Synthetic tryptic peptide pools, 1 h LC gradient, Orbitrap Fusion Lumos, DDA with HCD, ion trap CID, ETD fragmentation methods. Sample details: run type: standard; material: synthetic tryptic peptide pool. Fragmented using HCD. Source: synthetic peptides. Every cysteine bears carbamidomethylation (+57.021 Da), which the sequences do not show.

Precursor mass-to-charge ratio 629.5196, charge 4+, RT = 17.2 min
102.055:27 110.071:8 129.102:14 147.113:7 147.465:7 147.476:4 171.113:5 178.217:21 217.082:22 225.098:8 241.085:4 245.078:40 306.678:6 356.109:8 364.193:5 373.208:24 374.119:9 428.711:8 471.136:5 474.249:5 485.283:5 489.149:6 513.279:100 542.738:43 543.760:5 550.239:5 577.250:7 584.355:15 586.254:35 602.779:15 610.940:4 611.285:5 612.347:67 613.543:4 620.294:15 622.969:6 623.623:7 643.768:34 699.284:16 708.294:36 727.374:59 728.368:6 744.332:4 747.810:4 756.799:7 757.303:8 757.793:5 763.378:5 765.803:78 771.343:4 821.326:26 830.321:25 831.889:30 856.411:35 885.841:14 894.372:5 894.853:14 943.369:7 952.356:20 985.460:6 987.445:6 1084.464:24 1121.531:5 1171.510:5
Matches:
#1 RPSTAVDEEDEDSPSECHTPEK, high
PTMs: only the fixed ones
Elemental formula: C100H155N29O45S
Mass error: +1.6 ppm
Stretches of unproven order: R1-A5, S15-E16, C17-H18, P20-E21
Fragment annotation:
m/z 102.055: Imm-E
m/z 110.071: Imm-H
m/z 129.102: y_1-H2O
m/z 147.113: y_1
m/z 171.113: int(AV)
m/z 217.082: int(SE)
m/z 245.078: int(DE)
m/z 306.678: b_6++
m/z 356.109: int(DEE-H2O)
m/z 364.193: b_7++
m/z 373.208: y_3
m/z 374.119: int(DEE)
m/z 428.711: b_8++
m/z 474.249: y_4
m/z 485.283: a_5
m/z 489.149: int(DEED)
m/z 513.279: b_5
m/z 542.738: y_9++
m/z 577.250: y_10-H2O++
m/z 584.355: a_6
m/z 586.254: y_10++
m/z 612.347: b_6
m/z 643.768: y_11++
m/z 699.284: y_12-H2O++
m/z 708.294: y_12++
m/z 727.374: b_7
m/z 728.368: b_7 isotope
m/z 756.799: y_13-H2O++
m/z 757.303: y_13-NH3++
m/z 757.793: y_13-NH3++ isotope
m/z 765.803: y_13++
m/z 771.343: y_6
m/z 821.326: y_14-H2O++
m/z 830.321: y_14++
m/z 856.411: b_8
m/z 885.841: y_15-H2O++
m/z 894.853: y_15++
m/z 943.369: y_16-H2O++
m/z 952.356: y_16++
m/z 985.460: b_9
m/z 987.445: y_8
m/z 1084.464: y_9
m/z 1171.510: y_10